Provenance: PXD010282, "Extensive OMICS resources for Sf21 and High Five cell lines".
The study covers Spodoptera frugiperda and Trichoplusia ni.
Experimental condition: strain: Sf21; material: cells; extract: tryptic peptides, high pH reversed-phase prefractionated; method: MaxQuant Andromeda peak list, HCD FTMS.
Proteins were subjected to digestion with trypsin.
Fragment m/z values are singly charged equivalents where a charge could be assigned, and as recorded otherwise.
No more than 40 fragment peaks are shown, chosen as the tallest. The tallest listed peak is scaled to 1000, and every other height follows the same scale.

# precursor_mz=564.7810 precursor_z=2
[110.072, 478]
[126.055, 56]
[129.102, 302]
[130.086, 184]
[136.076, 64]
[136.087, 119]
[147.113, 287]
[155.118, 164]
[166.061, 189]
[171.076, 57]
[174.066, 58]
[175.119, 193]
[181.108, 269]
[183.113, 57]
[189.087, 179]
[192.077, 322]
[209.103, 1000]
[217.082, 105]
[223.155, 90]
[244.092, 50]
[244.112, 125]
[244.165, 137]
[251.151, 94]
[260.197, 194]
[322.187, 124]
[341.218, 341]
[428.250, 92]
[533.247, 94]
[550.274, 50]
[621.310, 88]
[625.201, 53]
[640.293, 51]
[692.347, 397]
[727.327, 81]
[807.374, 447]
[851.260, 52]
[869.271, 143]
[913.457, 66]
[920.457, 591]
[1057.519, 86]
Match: AHLDAAW(kyn)ANR, probability 0.85; alternatively another sequence or form, probability 0.15
Molecular formula: C48H73N17O15
Theoretical neutral mass: 1127.5472 Da
Error: +0.2 ppm
Backbone bonds with an ion: 7 of 9
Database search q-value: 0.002
Order not shown by the fragments: W7-N9
Labelled peaks:
110.072: imm(H)
175.119: y(1)
181.108: a(2)
209.103: b(2)
223.155: int HL-CO
251.151: int HL
322.187: b(3)
533.247: y(4)-NH3
550.274: y(4)
621.310: y(5)
692.347: y(6)
807.374: y(7)
920.457: y(8)
1057.519: y(9)